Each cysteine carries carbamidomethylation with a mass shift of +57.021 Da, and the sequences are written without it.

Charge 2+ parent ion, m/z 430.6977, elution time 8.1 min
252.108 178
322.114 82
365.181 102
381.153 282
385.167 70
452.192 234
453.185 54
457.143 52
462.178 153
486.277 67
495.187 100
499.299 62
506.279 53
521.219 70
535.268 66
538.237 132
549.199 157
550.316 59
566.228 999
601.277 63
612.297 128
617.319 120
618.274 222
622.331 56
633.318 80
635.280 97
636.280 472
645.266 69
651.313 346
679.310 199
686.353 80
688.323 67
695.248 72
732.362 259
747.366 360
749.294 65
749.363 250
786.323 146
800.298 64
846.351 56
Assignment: NHEAGGIY
Probability correct: 95%
Mods: none
Chemical formula: C37H53N11O13
Calculated mass: 859.3824 Da
Error: -1.8 ppm
Bonds covered: 5 of 7
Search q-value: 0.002
Measured neutral mass: 859.381 Da
Order not fixed by the main ion series: N1-H2
Peak labels:
566.228 → b6
381.153 → b3
452.192 → b4
679.310 → b7
252.108 → b2
549.199 → b6-NH3
538.237 → a6

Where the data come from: Digestion of the proteins employed trypsin. Instrument for these spectra: timsTOF Pro.